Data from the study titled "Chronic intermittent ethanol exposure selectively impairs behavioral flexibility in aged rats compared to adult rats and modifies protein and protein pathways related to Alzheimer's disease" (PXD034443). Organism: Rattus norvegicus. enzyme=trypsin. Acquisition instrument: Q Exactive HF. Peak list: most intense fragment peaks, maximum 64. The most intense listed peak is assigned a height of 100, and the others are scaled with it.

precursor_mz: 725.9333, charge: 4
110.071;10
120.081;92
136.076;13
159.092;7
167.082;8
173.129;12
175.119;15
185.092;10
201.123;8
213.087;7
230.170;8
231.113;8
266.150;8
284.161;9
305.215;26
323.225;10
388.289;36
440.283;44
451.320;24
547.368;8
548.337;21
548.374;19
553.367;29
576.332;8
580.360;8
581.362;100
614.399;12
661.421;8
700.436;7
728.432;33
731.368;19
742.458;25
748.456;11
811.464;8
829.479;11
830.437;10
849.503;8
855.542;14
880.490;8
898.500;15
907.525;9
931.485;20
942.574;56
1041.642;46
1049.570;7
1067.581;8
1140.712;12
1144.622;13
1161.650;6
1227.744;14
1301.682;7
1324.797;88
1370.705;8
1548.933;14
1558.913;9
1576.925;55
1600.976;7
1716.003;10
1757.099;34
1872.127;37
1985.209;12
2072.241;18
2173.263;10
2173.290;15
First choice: [+304.2071]-YIFTSLDK[+304.2071]PSVVSLQNLIVR
Probability: 0.99
Molecular formula: C122[13C]14H224N28[15N]4O36; Monoisotopic mass: 2899.7032 Da; Matched intensity: 77%; Backbone bonds with an ion: 15 of 19; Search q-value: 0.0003; Measured neutral mass: 2899.704 Da; Residues the ladder does not order: Y1-I2, N16-V19
Peaks accounted for:
ion	m/z
immonium F	120.081
immonium Y	136.076
internal PS-H2O	167.082
internal SL-CO	173.129
y1	175.119
internal PS	185.092
internal SL	201.123
internal PSV-H2O	266.150
internal PSV	284.161
intact tag	305.215
a1	440.283
internal DK[+304.2071]	548.337
a2	553.367
b2	581.362
y5	614.399
internal LDK[+304.2071]	661.421
a3	700.436
b3	728.432
y6	742.458
internal SLDK[+304.2071]	748.456
b4-H2O	811.464
b4	829.479
y7	855.542
b5-H2O	898.500
y8	942.574
y9	1041.642
y10	1140.712
b7	1144.622
y11	1227.744
y12	1324.797
a8	1548.933
b8-H2O	1558.913
b8	1576.925
y13	1757.099
y14	1872.127
y15	1985.209
y16	2072.241
y17	2173.290